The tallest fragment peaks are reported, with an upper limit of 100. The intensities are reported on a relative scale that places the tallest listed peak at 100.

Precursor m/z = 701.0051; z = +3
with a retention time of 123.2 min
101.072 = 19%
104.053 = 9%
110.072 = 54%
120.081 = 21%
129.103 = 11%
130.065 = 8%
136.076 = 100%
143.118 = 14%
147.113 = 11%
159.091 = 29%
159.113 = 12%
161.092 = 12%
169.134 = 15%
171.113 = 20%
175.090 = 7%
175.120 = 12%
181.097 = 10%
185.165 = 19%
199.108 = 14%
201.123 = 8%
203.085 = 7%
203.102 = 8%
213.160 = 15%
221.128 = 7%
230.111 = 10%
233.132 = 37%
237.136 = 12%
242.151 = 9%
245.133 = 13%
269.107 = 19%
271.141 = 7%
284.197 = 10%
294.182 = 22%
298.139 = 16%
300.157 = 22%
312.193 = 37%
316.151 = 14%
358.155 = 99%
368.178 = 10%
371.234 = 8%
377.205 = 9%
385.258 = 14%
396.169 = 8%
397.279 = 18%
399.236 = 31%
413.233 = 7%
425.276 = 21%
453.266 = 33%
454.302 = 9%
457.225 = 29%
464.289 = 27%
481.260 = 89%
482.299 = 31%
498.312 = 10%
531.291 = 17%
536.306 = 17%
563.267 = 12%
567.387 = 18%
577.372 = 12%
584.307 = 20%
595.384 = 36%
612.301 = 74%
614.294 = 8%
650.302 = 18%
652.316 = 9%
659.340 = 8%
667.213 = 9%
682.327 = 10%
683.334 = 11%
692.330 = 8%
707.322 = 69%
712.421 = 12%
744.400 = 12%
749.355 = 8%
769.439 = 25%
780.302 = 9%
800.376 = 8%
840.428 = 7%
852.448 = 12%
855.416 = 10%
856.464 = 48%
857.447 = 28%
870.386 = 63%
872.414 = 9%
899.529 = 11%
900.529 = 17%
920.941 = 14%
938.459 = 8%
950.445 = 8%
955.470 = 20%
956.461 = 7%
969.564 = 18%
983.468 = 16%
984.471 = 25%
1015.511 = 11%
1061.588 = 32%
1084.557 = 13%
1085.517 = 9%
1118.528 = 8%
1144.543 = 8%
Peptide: VAEVIEQADYLYGSGETEK - secure
Mods: none
Chemical formula: C92H141N21O35
Share of listed intensity explained: 21%
Cleavages seen: 10 of 18
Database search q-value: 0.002
From protein: Regulator of microtubule dynamics protein 1 (RMDN1, A0A8V0YK88)
Protein's organism: Gallus gallus
Identified fragments: {"y(1)": 147.113, "y(3)": 377.205, "y(5)": 563.267, "y(6)": 650.302, "y(7)": 707.322, "y(8)": 870.386, "y(9)": 983.468, "b(2)": 171.113, "b(3)": 300.157, "b(9)": 955.470, "b(10)": 1118.528, "y(1)-H2O": 129.103, "b(9)-NH3": 938.459, "a(2)": 143.118, "immonium Q": 101.072, "immonium Y": 136.076}

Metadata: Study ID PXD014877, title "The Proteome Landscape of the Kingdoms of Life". The sample: organism: Gallus gallus; fraction: high-pH fraction 7. The digesting enzyme was trypsin. Spectra were acquired by HCD fragmentation; the instrument was Q Exactive.